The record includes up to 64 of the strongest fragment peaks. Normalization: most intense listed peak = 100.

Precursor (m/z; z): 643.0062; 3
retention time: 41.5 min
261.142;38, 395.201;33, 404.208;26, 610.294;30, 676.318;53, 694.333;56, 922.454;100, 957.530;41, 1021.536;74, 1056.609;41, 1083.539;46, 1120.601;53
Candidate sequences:
  M[Oxidation]IAFNTLVVTEM[Oxidation]VADIK (prob. 0.90)
Mods: oxidation on M1 and oxidation on M12 | Molecular formula: C85H143N19O27S2 | Monoisotopic mass: 1925.9842 Da | Mass error: +6.5 ppm | Bond coverage: 4 of 16 | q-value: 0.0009 | Observed mass: 1925.997 Da | Order taken from the database: M1-T6, T10-K17
Fragment annotation: [(676.32, "b6-H2O"), (694.33, "b6"), (922.45, "y8"), (957.53, "y9-CH4SO"), (1021.54, "y9"), (1120.60, "y10")]

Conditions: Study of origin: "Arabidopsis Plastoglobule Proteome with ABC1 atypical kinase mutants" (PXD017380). This one is from Arabidopsis thaliana. Conditions of this sample: strain: Col-0; time: 2.5 weeks growth; medium: soil, 16 hour photoperiod. The protease here was trypsin. MS used: Q Exactive.